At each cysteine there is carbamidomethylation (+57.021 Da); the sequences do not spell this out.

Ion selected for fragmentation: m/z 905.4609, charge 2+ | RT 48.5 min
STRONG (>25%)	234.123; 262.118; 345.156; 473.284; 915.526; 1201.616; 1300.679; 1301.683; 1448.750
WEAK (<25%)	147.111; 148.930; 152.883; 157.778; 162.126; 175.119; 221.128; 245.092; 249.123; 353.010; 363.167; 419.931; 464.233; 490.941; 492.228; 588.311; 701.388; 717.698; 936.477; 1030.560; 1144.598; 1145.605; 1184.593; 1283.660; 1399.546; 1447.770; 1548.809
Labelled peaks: y1+ +R 175.119, y4+ +QAV 473.284, y5+ +D 588.311, y6+ +L 701.388, y8+ +TL 915.526, y9+ +D 1030.560, y10+ +N 1144.598, y11+ +G 1201.616, y12+ +V 1300.679, y13+ +F 1447.770, y14+ +T 1548.809, b2+ +NF 262.118, b3+ +T 363.167, y11-NH3+ 1184.593, y12-NH3+ 1283.660, b2-NH3+ 245.092, b3-H2O+ 345.156, b4-H2O+ 492.228, a2+ 234.123, int(FT-CO) 221.128, int(FT) 249.123, y12+ 13C 1301.683
Leading candidate: NFTFVGNDTLLDQAVR
Est. probability: 0.99
Alternative assignments: n/a
Modifications: none
Chemical formula: C80H124N22O26
Theoretical neutral mass: 1808.9057 Da
Error: +0.8 ppm
Explained intensity: 81%
Protein match: Actin-related protein 5 (ARP5, P53946)
Location: 78-93
Organism: Saccharomyces cerevisiae
Precursor neutral mass: 1808.907 Da

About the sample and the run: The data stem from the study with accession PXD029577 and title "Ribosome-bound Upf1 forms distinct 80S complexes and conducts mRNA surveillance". Biological source: Saccharomyces cerevisiae. Conditions of this sample: method: Orbitrap Fusion Lumos, C-terminal FLAG tag dataset. Digestion of the proteins employed trypsin.